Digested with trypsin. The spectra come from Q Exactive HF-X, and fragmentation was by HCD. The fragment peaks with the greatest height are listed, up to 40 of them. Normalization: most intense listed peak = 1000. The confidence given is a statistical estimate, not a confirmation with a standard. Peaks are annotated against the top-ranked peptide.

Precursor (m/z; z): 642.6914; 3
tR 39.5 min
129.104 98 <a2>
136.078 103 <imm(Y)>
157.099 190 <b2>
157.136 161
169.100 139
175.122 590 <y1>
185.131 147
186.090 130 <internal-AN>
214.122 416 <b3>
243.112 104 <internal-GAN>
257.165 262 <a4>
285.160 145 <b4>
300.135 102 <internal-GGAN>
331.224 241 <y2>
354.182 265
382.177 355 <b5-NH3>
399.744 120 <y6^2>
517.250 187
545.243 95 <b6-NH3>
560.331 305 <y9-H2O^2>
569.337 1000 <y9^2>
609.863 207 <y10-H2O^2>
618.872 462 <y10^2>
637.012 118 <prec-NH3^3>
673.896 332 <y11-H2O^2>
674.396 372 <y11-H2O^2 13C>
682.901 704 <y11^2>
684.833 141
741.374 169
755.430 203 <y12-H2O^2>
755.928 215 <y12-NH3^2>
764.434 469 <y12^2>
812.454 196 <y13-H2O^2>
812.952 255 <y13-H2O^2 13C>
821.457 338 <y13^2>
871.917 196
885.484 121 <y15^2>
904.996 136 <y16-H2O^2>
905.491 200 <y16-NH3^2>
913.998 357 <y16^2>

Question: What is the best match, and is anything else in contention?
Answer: VGGANYQVPIEVRPDRR
Certainty: 99%
Next best: none found

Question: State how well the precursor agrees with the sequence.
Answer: Calc. m/z 642.6817, error +15.2 ppm.